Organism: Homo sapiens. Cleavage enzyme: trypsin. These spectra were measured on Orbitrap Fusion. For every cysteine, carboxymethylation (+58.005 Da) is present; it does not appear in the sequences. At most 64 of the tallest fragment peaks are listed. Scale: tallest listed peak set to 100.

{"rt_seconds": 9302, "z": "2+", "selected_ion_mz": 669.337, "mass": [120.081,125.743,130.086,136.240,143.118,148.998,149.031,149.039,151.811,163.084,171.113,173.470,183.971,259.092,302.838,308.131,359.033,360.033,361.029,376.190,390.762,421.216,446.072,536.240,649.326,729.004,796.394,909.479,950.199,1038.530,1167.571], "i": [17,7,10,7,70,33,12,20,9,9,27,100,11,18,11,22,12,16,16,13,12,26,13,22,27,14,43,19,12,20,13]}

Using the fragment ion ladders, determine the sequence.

The uncharged mass of the precursor at m/z 669.337 (2+) is 1336.659 Da.

We read the y series from the C-terminus, starting from water plus a proton (19.018):
y2 308.131: +289.113 = a gap that could be C(+58.01) + K
y3 421.216: +113.085 = L/I
y4 536.240: +115.024 = D
y5 649.326: +113.086 = L/I
y6 796.394: +147.068 = F
y7 909.479: +113.085 = L/I
y8 1038.530: +129.051 = E
y9 1167.571: +129.041 = E
End of the y ladder to MH+: 170.10 = a gap that could be A + V, or G + L/I

That gives {170.10}EELFLDL{289.113}; these steps do not settle the rest. Each L may be isoleucine.

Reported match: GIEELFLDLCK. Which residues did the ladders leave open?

170.10 = GI (calculated 170.106)
289.113 = C(cm)K (calculated 289.110)
Calculated mass 1336.658 Da; observed 1336.659 Da.

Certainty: 0.99
Assigned peaks:
120.081 immonium F
130.086 y1-NH3
143.118 a2
171.113 b2
259.092 internal EE
308.131 y2
376.190 internal FLD
421.216 y3
536.240 y4
649.326 y5
796.394 y6
909.479 y7
1038.530 y8
1167.571 y9